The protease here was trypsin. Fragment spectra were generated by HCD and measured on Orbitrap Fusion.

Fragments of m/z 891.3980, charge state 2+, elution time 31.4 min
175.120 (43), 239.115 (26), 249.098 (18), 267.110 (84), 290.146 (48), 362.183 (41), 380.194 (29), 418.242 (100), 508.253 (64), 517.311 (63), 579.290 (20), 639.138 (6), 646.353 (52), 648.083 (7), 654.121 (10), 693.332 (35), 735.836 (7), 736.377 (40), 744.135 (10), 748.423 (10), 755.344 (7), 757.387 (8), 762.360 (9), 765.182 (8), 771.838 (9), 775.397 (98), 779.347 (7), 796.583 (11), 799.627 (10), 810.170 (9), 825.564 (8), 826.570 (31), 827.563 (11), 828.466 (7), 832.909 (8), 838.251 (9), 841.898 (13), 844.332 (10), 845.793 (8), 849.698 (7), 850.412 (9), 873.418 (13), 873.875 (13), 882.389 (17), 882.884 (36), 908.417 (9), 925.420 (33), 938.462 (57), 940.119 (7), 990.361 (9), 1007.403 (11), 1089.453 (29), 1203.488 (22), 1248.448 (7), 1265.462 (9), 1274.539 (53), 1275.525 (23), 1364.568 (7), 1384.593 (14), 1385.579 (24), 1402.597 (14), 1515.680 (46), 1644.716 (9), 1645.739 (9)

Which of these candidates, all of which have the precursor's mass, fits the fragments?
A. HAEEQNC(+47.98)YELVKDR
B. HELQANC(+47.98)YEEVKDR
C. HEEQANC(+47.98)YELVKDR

B

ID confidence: 0.90
Explained peaks: 175.120 [y1] | 239.115 [a2] | 249.098 [b2-H2O] | 267.110 [b2] | 290.146 [y2] | 362.183 [b3-H2O] | 380.194 [b3] | 418.242 [y3] | 508.253 [b4] | 517.311 [y4] | 579.290 [b5] | 646.353 [y5] | 693.332 [b6] | 757.387 [y6-H2O] | 775.397 [y6] | 844.332 [b7] | 882.389 [parent-H2O(2+)] | 882.884 [parent-NH3(2+)] | 938.462 [y7] | 990.361 [b8-NH3] | 1007.403 [b8] | 1089.453 [y8] | 1203.488 [y9] | 1248.448 [b10-NH3] | 1274.539 [y10] | 1384.593 [y11-H2O] | 1385.579 [y11-NH3] | 1402.597 [y11] | 1515.680 [y12] | 1644.716 [y13]